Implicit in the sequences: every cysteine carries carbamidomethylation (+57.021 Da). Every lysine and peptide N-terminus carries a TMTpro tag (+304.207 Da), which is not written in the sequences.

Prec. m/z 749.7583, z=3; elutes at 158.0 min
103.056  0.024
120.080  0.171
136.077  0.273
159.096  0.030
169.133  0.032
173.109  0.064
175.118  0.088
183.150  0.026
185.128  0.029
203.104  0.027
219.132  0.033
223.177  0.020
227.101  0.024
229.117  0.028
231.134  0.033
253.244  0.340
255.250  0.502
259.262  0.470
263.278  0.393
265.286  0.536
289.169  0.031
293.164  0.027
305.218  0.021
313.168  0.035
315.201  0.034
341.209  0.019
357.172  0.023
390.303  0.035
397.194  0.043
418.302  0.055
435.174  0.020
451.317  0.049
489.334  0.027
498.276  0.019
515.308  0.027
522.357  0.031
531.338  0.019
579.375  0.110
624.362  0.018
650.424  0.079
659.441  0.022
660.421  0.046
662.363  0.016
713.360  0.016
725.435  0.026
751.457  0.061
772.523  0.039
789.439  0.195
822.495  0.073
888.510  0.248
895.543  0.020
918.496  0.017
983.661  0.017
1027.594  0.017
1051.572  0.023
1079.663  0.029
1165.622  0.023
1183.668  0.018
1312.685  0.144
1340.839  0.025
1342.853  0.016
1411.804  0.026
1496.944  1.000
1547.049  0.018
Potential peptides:
#1 INQEVYNFLATAGAK [99%]
Molecular formula: C90[13C]14H165N21[15N]4O29 | Calculated monoisotopic mass: 2246.2556 Da | Explained intensity: 27% | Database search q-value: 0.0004 | Observed mass: 2246.253 Da | Order taken from the database: N2-E4
Assigned peaks: y1 451.317 | y2 522.357 | y3 579.375 | y4 650.424 | y5 751.457 | y6 822.495 | b1 418.302 | b4 789.439 | b5 888.510 | b6 1051.572 | b7 1165.622 | b8 1312.685 | b2-NH3 515.308 | a1 390.303 | immonium F 120.080 | immonium Y 136.077

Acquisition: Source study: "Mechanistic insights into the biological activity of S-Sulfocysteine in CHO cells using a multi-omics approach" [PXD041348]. Sample species: Cricetulus griseus. Experimental condition: run type: fraction series; strain: CHO-K1 GS; material: cells; extract: tryptic peptides, high pH reversed-phase fraction; fraction: fraction 4. Cleaved with trypsin. The experiment used timsTOF Pro as its mass spectrometer.